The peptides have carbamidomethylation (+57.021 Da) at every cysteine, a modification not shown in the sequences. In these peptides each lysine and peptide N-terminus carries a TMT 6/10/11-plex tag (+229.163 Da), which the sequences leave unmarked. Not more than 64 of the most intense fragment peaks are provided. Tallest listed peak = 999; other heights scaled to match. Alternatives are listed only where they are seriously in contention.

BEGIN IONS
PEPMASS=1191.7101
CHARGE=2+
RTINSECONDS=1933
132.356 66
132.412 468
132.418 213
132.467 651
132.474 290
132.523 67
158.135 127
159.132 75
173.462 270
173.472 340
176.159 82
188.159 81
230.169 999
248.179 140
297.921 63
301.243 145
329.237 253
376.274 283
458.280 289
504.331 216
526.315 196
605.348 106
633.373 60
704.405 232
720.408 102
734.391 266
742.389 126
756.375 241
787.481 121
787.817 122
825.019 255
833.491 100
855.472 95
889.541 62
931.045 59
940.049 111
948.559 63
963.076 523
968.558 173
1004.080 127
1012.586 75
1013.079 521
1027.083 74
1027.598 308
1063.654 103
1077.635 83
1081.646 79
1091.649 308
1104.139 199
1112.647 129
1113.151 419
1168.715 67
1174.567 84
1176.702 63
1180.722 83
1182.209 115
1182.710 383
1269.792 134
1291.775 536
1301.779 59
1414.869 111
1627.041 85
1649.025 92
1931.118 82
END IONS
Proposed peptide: VEFEKPLILLSEQK with a sodium ion in place of a proton (+21.982 Da) (unlocalised) 0.90
Protein match: Mitochondrial heat shock protein 60-like protein (CTHT_0006080, G0RYB3) | Organism: Chaetomium thermophilum | Measured neutral mass: 2381.406 Da
Interpreted peaks:
m/z 230.169: cleaved tag
m/z 301.243: a1
m/z 329.237: b1
m/z 376.274: y1
m/z 458.280: b2
m/z 504.331: y2
m/z 605.348: b3
m/z 734.391: b4
m/z 742.389: y4
m/z 825.019: y10(2+)
m/z 855.472: y5
m/z 889.541: y11(2+)
m/z 931.045: b12-H2O(2+)
m/z 940.049: b12(2+)
m/z 963.076: y12(2+)
m/z 968.558: y6
m/z 1004.080: b13(2+)
m/z 1027.598: y13(2+)
m/z 1063.654: a5
m/z 1081.646: y7
m/z 1091.649: b5
m/z 1182.710: p-H2O(2+)
m/z 1291.775: y9
m/z 1301.779: b7
m/z 1414.869: b8
m/z 1649.025: y10

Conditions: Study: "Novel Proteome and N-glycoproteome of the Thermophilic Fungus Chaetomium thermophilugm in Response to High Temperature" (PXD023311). The origin of the sample is Thermochaetoides thermophila. Recorded for this sample: strain: CGMCC 3.17990; material: mycelium; medium: CCM medium; time: 3 days growth; temperature: 30, 50 and 55 °C mixed in one TMT set; fraction: 11. Digestion protease: trypsin. Precursors were fragmented using HCD; instrument: Q Exactive Plus.